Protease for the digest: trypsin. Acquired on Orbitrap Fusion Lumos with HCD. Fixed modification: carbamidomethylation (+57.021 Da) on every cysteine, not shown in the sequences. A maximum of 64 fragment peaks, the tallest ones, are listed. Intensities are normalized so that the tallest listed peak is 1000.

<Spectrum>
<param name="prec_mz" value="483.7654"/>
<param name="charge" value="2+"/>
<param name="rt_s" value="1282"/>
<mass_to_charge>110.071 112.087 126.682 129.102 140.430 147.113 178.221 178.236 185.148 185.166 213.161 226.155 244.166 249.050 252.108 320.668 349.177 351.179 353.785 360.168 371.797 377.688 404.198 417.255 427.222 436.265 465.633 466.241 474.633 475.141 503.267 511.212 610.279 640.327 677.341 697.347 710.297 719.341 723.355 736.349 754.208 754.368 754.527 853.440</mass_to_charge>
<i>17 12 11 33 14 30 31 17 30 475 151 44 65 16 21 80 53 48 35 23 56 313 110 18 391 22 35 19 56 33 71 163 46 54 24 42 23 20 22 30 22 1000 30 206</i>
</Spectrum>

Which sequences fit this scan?
IVGGHVCPK
Estimated probability: 0.99

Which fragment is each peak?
[(110.071, "immonium H"), (129.102, "y1-H2O"), (147.113, "y1"), (185.166, "a2"), (213.161, "b2"), (226.155, "y2-H2O"), (244.166, "y2"), (252.108, "int. GGH"), (320.668, "y5++"), (349.177, "y6++"), (351.179, "int. VGGH"), (377.688, "y7++"), (404.198, "y3"), (427.222, "y8++"), (503.267, "y4"), (640.327, "y5"), (697.347, "y6"), (754.368, "y7"), (853.440, "y8")]

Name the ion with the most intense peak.
m/z 754.368 represents y7, namely the last 7 residues (GGHVCPK), charge 1+.